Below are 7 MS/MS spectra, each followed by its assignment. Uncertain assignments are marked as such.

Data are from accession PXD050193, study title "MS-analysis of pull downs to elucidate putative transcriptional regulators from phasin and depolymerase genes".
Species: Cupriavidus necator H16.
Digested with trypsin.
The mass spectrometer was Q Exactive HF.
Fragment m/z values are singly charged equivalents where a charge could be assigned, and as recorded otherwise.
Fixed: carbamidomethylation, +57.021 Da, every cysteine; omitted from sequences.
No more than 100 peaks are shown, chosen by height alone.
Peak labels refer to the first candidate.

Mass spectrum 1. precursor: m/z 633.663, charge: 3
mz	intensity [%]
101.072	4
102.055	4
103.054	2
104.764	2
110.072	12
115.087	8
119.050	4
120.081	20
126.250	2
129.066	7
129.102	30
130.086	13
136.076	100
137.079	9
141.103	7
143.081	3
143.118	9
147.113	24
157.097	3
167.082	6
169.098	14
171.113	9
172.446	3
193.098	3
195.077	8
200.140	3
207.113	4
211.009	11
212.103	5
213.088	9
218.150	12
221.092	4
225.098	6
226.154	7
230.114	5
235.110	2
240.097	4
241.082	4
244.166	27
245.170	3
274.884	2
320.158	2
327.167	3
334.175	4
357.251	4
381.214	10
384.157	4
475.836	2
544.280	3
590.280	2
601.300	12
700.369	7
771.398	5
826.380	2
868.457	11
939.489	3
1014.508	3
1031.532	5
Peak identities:
- 147.113: y1 +K
- 218.150: y2 +A
- 381.214: y3 +Y
- 544.280: y4 +Y
- 601.300: y5 +G
- 700.369: y6 +V
- 771.398: y7 +A
- 868.457: y8 +P
- 171.113: b2 +LG
- 334.175: b3 +Y
- 1031.532: b11
- 129.102: y1-H2O
- 130.086: y1-NH3
- 200.140: y2-H2O
- 1014.508: b11-NH3
- 143.118: a2
- 101.072: internal AG-CO
- 129.066: internal AG
- 141.103: internal PA-CO
- 157.097: internal VG
- 169.098: internal PA
- 193.098: internal GY-CO
- 207.113: internal YA-CO
- 212.103: internal ASA-H2O
- 221.092: internal GY
- 230.114: internal ASA
- 235.110: internal YA
- 327.167: internal PASA
- 384.157: internal GYY
- 136.076: imm Y
- 137.079: imm Y 13C
Putative peptide: LGYAGRPASASPAVGYYAK
Assignment confidence: 99%
Could also be: none

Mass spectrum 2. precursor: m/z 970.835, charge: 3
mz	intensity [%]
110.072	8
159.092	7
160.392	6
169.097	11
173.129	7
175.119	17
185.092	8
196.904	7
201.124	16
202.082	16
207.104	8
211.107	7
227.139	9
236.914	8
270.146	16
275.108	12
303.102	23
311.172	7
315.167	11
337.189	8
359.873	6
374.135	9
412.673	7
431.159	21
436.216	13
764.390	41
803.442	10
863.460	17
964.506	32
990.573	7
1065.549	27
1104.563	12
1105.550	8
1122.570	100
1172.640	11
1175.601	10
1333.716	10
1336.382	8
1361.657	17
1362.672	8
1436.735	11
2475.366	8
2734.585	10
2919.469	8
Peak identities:
- 175.119: y1 +R
- 436.216: y4 +SSS
- 764.390: y7 +TNL
- 863.460: y8 +V
- 964.506: y9 +T
- 1065.549: y10 +T
- 1122.570: y11 +G
- 1436.735: y14 +SNL
- 1104.563: y11-H2O
- 1105.550: y11-NH3
- 270.146: b3-H2O
- 173.129: internal SL-CO
- 201.124: internal SL
- 202.082: internal SN
- 315.167: internal ISN
Putative peptide: SSLGAVQNRFDSVISNLGTTVTNLSSSR
Assignment confidence: 90%
Could also be: none

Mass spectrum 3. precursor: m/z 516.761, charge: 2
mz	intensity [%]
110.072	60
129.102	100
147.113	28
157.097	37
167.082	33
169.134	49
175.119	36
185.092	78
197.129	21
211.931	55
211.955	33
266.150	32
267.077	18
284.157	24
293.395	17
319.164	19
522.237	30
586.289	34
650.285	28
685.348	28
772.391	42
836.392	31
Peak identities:
- 175.119: y1 +R
- 522.237: y4 +AM[Oxidation]E
- 650.285: y5 +Q
- 836.392: y7 +SV
- 197.129: b2 +VP
- 284.157: b3 +S
- 586.289: y5-CH4SO
- 772.391: y7-CH4SO
- 266.150: b3-H2O
- 169.134: a2
Putative peptide: VPSVQAM[Oxidation]ER
Assignment confidence: 99%
Could also be: none

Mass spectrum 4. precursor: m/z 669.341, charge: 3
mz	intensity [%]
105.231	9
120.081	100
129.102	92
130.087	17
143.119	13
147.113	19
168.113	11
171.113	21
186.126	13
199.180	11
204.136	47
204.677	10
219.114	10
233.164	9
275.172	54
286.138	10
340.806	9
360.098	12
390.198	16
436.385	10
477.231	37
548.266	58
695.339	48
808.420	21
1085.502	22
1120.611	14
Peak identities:
- 147.113: y1 +K
- 204.136: y2 +G
- 275.172: y3 +A
- 390.198: y4 +D
- 477.231: y5 +S
- 548.266: y6 +A
- 695.339: y7 +F
- 808.420: y8 +L
- 1120.611: y12
- 171.113: b2 +LG
- 286.138: b3 +D
- 1085.502: b11
- 129.102: y1-H2O
- 130.087: y1-NH3
- 186.126: y2-H2O
- 143.119: a2
- 219.114: internal FA
- 120.081: imm F
Putative peptide: LGDDEDLKGAALLFASDAGK
Assignment confidence: 99%
Could also be: none

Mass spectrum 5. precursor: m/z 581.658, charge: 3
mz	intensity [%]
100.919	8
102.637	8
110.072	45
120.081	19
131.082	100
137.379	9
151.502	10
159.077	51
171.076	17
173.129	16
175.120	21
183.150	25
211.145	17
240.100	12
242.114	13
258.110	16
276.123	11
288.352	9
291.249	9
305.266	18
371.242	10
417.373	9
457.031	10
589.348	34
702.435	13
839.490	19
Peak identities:
- 175.120: y1 +R
- 371.242: y3 +PV
- 589.348: y5 +AF
- 702.435: y6 +L
- 839.490: y7 +H
- 159.077: b2 +SA
- 242.114: b3-H2O
- 131.082: a2
- 183.150: internal IP-CO
- 211.145: internal IP
- 258.110: internal TSS-H2O
- 276.123: internal TSS
- 110.072: imm H
- 120.081: imm F
Putative peptide: SATSSIPLFHLAFPVR
Assignment confidence: 90%
Could also be: none

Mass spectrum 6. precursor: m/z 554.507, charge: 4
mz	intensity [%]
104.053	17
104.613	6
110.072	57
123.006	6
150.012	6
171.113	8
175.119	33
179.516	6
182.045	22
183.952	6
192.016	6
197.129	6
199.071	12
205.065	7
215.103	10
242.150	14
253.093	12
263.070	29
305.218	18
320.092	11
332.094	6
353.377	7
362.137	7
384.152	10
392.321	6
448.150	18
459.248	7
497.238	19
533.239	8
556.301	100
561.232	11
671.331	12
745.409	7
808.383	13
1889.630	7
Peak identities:
- 175.119: y1 +R
- 459.248: y3 +FH
- 556.301: y4 +P
- 671.331: y5 +D
- 808.383: y6 +H
- 205.065: b2 +M[Oxidation]G
- 320.092: b3 +D
- 448.150: b5 +AG
- 561.232: b6 +L
- 384.152: b5-CH4SO
- 497.238: b6-CH4SO
- 533.239: a6
- 171.113: internal GL
- 215.103: internal VD
- 242.150: internal AGL
- 253.093: internal HD
- 104.053: imm M
- 110.072: imm H
Putative peptide: M[Oxidation]GDAGLVDMM[Oxidation]LGALHDPFHR
Assignment confidence: 50%
Could also be: M[Oxidation]GDAGLVDM[Oxidation]MLGALHDPFHR 40%
The peaks do not settle the modification site.

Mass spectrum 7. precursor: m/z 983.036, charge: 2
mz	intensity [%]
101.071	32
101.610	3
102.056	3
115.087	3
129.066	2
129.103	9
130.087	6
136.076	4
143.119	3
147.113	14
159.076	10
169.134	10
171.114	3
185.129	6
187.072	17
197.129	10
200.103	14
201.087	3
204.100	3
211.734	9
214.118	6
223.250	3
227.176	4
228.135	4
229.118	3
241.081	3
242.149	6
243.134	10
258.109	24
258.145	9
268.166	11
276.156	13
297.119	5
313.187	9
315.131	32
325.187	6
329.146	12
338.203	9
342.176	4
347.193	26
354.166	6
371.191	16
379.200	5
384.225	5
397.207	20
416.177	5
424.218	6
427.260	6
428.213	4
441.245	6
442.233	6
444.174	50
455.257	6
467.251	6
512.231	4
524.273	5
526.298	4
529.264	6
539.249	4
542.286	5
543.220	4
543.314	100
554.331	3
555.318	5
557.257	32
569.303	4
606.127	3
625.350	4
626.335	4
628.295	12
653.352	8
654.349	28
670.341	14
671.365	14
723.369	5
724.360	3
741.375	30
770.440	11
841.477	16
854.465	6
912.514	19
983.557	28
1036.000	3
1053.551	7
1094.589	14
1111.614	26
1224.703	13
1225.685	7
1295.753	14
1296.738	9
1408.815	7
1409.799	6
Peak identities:
- 147.113: y1 +K
- 276.156: y2 +E
- 347.193: y3 +A
- 543.314: y5 +PV
- 770.440: y7 +VQ
- 841.477: y8 +A
- 912.514: y9 +A
- 1111.614: y11 +QA
- 1224.703: y12 +I
- 1408.815: y14 +LA
- 187.072: b2 +DA
- 315.131: b3 +Q
- 444.174: b4 +E
- 557.257: b5 +L
- 670.341: b6 +L
- 741.375: b7 +A
- 854.465: b8 +I
- 1053.551: b10 +QA
- 129.103: y1-H2O
- 130.087: y1-NH3
- 258.145: y2-H2O
- 654.349: y6-NH3
- 1094.589: y11-NH3
- 297.119: b3-H2O
- 539.249: b5-H2O
- 723.369: b7-H2O
- 724.360: b7-NH3
- 159.076: a2
- 416.177: a4
- 529.264: a5
- 143.119: internal AV-CO
- 169.134: internal PV-CO
- 171.114: internal AV
- 185.129: internal LA
- 197.129: internal PV
- 200.103: internal AQ
- 201.087: internal AE
- 214.118: internal AAA
- 227.176: internal LL
- 228.135: internal VQ
- 242.149: internal IQ
- 243.134: internal EL
- 258.109: internal QE
- 268.166: internal PVA
- 313.187: internal AIQ
- 325.187: internal VQP
- 329.146: internal AQE
- 342.176: internal QAAA
- 371.191: internal QEL
- 384.225: internal AIQA
- 397.207: internal PVAE
- 442.233: internal AQEL
- 101.071: imm Q
- 102.056: imm E
Putative peptide: DAQELLAIQAAAVQPVAEK
Assignment confidence: 99%
Could also be: none